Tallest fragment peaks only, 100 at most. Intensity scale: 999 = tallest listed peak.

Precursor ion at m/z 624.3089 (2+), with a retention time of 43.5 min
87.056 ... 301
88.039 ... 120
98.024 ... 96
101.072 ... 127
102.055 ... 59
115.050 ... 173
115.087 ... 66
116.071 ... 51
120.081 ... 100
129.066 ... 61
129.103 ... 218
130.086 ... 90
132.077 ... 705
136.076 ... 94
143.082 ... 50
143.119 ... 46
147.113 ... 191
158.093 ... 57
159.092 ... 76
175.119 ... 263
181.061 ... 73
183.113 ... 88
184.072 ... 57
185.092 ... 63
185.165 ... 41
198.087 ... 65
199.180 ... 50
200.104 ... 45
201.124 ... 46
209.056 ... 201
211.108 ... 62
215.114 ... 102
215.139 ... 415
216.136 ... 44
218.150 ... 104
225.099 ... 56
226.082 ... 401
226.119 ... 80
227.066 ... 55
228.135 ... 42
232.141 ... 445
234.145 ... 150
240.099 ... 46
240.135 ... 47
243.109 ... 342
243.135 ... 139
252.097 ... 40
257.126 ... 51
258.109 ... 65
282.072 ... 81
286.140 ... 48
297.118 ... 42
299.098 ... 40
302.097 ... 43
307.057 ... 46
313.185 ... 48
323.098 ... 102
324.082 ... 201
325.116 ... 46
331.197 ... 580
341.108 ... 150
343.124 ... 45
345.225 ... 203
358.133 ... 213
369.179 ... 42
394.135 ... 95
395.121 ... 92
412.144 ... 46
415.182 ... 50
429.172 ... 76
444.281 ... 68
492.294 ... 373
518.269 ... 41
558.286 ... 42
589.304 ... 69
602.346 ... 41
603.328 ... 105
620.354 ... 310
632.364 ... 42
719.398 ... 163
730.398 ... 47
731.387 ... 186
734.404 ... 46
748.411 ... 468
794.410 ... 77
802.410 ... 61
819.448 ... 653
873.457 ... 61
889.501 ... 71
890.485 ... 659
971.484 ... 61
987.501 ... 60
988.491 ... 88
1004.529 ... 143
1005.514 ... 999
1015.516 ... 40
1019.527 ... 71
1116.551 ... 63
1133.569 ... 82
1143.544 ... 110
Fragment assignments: {"87.056": "a(1)", "88.039": "immonium D", "101.072": "immonium Q", "115.087": "int AA-CO", "120.081": "immonium F", "143.082": "int AA", "158.093": "y(1)-NH3", "175.119": "y(1)", "200.104": "int AQ", "215.114": "a(2)", "225.099": "b(2)-H2O", "226.082": "b(2)-NH3", "232.141": "y(2)", "243.109": "b(2)", "257.126": "int QQ", "258.109": "int DAA", "341.108": "b(3)-NH3", "345.225": "y(3)", "358.133": "b(3)", "412.144": "b(4)-NH3", "429.172": "b(4)", "492.294": "y(4)", "558.286": "y(10)-H2O++", "603.328": "y(5)-NH3", "620.354": "y(5)", "731.387": "y(6)-NH3", "748.411": "y(6)", "819.448": "y(7)", "873.457": "y(8)-NH3", "890.485": "y(8)", "987.501": "y(9)-H2O", "988.491": "y(9)-NH3", "1005.514": "y(9)", "1116.551": "y(10)-NH3", "1133.569": "y(10)"}
Potential peptides:
1) NQDAAQQFLGR 0.99
Modifications: none
Elemental formula: C52H82N18O18
Bond coverage: 10 of 10
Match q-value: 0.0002
Neutral mass: 1246.603 Da

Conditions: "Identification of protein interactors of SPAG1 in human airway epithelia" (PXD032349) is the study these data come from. The specimen is from Homo sapiens. Proteins were subjected to digestion with trypsin. Mass spectrometer: Q Exactive HF. Fragmentation method: HCD.